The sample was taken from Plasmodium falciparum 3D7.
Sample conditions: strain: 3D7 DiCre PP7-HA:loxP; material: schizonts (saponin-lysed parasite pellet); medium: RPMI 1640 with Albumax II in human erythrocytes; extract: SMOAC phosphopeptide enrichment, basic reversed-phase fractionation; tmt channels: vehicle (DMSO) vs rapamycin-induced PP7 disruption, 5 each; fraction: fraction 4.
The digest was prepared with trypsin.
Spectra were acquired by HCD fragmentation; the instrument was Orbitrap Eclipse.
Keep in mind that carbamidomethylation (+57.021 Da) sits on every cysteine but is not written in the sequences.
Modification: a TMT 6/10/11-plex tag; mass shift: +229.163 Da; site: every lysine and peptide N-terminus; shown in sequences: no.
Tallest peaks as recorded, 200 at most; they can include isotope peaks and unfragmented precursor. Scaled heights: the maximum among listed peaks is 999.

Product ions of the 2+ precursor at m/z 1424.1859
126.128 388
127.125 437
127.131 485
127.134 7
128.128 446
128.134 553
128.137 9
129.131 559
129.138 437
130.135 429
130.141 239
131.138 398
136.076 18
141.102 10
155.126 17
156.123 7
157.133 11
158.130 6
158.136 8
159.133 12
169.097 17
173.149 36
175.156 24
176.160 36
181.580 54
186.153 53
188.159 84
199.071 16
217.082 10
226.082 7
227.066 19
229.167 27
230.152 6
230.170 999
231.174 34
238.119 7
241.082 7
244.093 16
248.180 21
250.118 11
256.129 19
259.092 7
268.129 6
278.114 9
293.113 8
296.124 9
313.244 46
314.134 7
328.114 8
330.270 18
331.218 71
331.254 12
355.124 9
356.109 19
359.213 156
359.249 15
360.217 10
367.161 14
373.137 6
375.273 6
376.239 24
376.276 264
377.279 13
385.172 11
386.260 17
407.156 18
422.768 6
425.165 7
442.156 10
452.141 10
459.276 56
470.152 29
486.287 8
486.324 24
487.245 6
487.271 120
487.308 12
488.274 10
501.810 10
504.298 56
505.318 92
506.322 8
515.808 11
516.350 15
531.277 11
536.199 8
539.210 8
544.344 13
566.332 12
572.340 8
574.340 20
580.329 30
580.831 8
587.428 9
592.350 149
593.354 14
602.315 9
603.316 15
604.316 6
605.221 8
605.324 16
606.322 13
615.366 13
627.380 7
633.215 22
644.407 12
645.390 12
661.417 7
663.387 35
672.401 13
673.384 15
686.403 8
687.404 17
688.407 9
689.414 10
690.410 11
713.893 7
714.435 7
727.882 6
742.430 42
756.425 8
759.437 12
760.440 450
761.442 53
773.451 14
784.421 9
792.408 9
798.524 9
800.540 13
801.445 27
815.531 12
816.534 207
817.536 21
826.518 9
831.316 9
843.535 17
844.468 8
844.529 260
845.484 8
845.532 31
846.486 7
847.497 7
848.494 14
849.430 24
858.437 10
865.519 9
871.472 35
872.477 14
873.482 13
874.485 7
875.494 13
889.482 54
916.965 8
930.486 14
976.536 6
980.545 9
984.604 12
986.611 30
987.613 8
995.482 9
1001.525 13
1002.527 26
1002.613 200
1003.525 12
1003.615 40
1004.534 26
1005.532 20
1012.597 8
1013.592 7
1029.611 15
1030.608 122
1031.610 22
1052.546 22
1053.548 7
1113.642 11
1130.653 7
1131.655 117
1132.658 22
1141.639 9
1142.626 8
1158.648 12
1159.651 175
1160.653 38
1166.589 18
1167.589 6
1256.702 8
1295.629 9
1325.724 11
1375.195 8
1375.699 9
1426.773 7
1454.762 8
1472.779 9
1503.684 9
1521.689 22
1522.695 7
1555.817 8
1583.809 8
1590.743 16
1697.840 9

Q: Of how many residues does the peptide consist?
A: It contains 17 residues.

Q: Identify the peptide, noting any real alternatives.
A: EQKWEPS(+79.97)EENYEPASEK
Assignment confidence: very strong, 99%

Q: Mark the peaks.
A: 126.128 = reporter ion; 127.125 = reporter ion; 127.131 = reporter ion; 127.134 = reporter ion; 128.128 = reporter ion; 128.134 = reporter ion; 128.137 = reporter ion; 129.131 = reporter ion; 129.138 = reporter ion; 130.135 = reporter ion; 130.141 = reporter ion; 131.138 = reporter ion; 136.076 = imm. Y; 141.102 = internal PA-CO; 169.097 = internal PA; 199.071 = internal SE-H2O; 217.082 = internal SE; 226.082 = internal EN-H2O; 230.170 = whole tag; 231.174 = whole tag iso1; 238.119 = internal PAS-H2O; 241.082 = internal EE-H2O; 244.093 = internal EN; 250.118 = internal NY-CO; 256.129 = internal PAS; 259.092 = internal EE; 278.114 = internal NY; 293.113 = internal YE; 331.218 = a1; 355.124 = internal EEN-H2O; 359.213 = b1; 359.249 = y1-NH3; 360.217 = b1 iso1; 373.137 = internal EEN; 376.276 = y1; 377.279 = y1 iso1; 385.172 = internal EPAS; 407.156 = internal ENY; 459.276 = a2; 486.324 = internal QK; 487.271 = b2; 487.308 = y2-H2O; 488.274 = b2 iso1; 505.318 = y2; 506.322 = y2 iso1; 516.350 = internal KW-CO; 536.199 = internal EENY; 544.344 = internal KW; 574.340 = y3-H2O; 592.350 = y3; 593.354 = y3 iso1; 663.387 = y4; 672.401 = internal QKW; 673.384 = internal KWE; 727.882 = b8-H3PO4++; 742.430 = y5-H2O; 760.440 = y5; 761.442 = y5 iso1; 792.408 = b9-H3PO4++; 801.445 = internal QKWE; 816.534 = a3; 817.536 = a3 iso1; 826.518 = b3-H2O; 844.529 = b3; 845.532 = b3 iso1; 849.430 = b10-H3PO4++; 871.472 = y6-H2O; 872.477 = y6-H2O iso1; 873.482 = y6-H2O iso2; 874.485 = y6-H2O iso3; 889.482 = y6; 995.482 = b12-H3PO4++; 1002.613 = a4; 1003.615 = a4 iso1; 1012.597 = b4-H2O; 1013.592 = b4-H2O iso1; 1030.608 = b4; 1031.610 = b4 iso1; 1052.546 = y7; 1053.548 = y7 iso1; 1131.655 = a5; 1132.658 = a5 iso1; 1141.639 = b5-H2O; 1142.626 = b5-NH3; 1159.651 = b5; 1160.653 = b5 iso1; 1166.589 = y8; 1167.589 = y8 iso1; 1256.702 = b6; 1295.629 = y9; 1325.724 = b7-H3PO4; 1375.195 = p-H3PO4++; 1375.699 = p-H3PO4++ iso1; 1454.762 = b8-H3PO4; 1583.809 = b9-H3PO4; 1590.743 = y12-H3PO4; 1697.840 = b10-H3PO4

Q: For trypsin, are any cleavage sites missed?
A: The chain stayed uncut after K3, which makes 1.

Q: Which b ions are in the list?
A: b1, b2, b3, b4, b5 and b6.